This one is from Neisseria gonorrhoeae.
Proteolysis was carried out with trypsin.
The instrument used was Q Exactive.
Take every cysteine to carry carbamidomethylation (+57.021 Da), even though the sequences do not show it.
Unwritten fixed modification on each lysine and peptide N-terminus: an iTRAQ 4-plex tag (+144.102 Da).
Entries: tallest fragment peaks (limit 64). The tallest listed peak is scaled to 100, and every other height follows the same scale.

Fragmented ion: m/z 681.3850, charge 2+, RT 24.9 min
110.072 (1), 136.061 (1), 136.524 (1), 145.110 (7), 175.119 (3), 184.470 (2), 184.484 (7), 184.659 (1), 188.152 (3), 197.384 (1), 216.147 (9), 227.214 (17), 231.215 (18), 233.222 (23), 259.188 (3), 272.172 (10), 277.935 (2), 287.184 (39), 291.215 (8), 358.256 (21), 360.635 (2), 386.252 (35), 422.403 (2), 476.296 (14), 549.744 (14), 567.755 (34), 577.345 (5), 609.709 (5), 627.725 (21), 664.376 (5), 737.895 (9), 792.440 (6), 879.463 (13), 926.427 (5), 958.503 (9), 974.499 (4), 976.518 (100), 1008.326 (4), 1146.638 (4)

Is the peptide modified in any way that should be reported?
No.

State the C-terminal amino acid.
Lysine, written K.

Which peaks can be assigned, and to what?
291.215 (y1) | 476.296 (y3) | 577.345 (y4) | 664.376 (y5) | 792.440 (y7) | 879.463 (y8) | 976.518 (y9) | 216.147 (b1) | 287.184 (b2) | 386.252 (b3) | 958.503 (y9-H2O) | 188.152 (a1) | 259.188 (a2) | 358.256 (a3) | 145.110 (tag ion)

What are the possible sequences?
{"AAVPSGASTGQK": "99%"}

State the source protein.
Enolase (eno, Q5F8Z2), residues 35 to 46.